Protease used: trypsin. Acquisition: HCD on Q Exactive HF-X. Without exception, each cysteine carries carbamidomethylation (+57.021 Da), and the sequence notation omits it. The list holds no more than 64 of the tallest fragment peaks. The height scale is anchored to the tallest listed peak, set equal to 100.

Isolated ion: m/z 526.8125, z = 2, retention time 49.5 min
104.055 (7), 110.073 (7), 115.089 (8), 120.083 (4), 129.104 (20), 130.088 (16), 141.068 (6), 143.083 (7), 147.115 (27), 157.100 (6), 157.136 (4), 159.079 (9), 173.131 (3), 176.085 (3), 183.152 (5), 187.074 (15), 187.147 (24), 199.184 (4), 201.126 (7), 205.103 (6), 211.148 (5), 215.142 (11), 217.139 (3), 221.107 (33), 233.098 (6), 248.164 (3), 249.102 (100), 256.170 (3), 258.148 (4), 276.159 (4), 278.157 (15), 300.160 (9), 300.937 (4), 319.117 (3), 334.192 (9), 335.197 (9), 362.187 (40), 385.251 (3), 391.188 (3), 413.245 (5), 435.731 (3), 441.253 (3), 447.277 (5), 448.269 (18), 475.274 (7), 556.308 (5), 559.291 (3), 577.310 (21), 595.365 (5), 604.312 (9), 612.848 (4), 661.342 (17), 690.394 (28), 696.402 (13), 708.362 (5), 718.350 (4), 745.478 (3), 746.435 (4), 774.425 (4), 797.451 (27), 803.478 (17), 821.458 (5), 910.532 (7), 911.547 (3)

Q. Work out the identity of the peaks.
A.
mz,ion
797.451,y7
147.115,y1
129.104,y1-H2O
130.088,y1-NH3
696.402,y6
335.197,y3
115.089,a2
910.532,y8
143.083,b2
120.083,imm(F)
248.164,y2
256.170,b3

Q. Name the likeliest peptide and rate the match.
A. AAITTFLSTK
Confidence in the match: 99%
Could also be: n/a

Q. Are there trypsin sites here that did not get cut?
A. None.

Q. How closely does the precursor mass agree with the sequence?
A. Theoretical m/z = 526.8030, thus error = +18.1 ppm.

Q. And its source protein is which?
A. Membrane protein insertase YidC (oxaAA, A0A2X0SB37, Brochothrix thermosphacta), residues 184 to 193 (other genes whose proteins hold it: 1).

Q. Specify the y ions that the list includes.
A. y1, y2, y3, y6, y7 and y8.